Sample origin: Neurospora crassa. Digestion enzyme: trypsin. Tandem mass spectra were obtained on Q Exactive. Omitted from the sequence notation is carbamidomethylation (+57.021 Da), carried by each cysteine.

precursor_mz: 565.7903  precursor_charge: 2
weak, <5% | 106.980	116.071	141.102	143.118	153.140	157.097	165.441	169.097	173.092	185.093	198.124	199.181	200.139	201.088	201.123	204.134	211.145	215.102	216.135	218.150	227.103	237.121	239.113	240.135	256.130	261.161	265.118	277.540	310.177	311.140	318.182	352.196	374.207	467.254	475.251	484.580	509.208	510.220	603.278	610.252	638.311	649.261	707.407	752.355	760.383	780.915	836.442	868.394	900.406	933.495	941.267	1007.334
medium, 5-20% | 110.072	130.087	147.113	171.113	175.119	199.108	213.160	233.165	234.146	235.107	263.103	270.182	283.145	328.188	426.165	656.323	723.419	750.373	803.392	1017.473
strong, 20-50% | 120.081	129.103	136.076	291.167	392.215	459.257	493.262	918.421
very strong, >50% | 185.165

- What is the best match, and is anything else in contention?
  IVDFYTTGSK (almost certain, 99%)

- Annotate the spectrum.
  147.113 y1; 234.146 y2; 291.167 y3; 392.215 y4; 493.262 y5; 656.323 y6; 803.392 y7; 918.421 y8; 213.160 b2; 328.188 b3; 475.251 b4; 638.311 b5; 129.103 y1-H2O; 130.087 y1-NH3; 216.135 y2-H2O; 374.207 y4-H2O; 900.406 y8-H2O; 310.177 b3-H2O; 185.165 a2; 215.102 internal-VD; 235.107 internal-DF-CO; 263.103 internal-DF; 265.118 internal-YT; 283.145 internal-FY-CO; 311.140 internal-FY; 426.165 internal-DFY; 120.081 Imm-F; 136.076 Imm-Y